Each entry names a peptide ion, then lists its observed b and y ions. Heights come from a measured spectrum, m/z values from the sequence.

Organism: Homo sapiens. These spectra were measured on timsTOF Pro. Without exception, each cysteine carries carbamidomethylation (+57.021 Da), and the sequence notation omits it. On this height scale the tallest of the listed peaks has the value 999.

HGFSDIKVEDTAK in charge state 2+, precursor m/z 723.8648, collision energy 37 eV
218.150 823 y2
319.198 656 y3
342.156 930 b3
429.188 813 b4
434.225 460 y4
544.215 999 b5
563.267 764 y5
657.299 392 b6
662.336 284 y6
790.430 98 y7
884.462 578 b8
903.515 304 y8
1105.573 372 y10
1252.642 401 y11

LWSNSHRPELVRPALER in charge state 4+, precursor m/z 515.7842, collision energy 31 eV
175.119 69 y1
300.171 527 b2
304.162 763 y2
387.203 389 b3
477.298 999 y8^2+
488.283 347 y4
541.819 590 y9^2+
585.336 978 y5
588.278 798 b5
590.346 347 y10^2+
660.346 291 b11^2+
668.396 340 y11^2+
780.442 187 y13^2+
837.463 166 y14^2+
878.984 611 b15^2+

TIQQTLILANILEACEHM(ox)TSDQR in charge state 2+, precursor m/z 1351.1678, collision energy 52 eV
303.178 999 y2
505.237 579 y4
685.388 589 b6
753.320 390 y6
798.472 470 b7
911.556 260 b8
982.593 360 b9
1209.720 120 b11
1250.489 430 y10
1379.531 290 y11
1492.615 100 y12

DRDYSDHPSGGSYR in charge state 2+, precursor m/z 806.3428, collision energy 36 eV
387.162 752 b3
626.289 141 y6
637.258 118 b5
723.342 423 y7
752.285 999 b6
860.401 729 y8
889.344 846 b7
1062.460 329 y10

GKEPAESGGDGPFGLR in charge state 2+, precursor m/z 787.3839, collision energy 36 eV
288.203 999 y2
315.166 926 b3
612.299 500 b6
646.367 816 y6
699.331 487 b7
761.394 292 y7
875.437 755 y9
928.401 792 b10
962.469 743 y10
1162.549 524 y12
1229.543 548 b13
1259.601 158 y13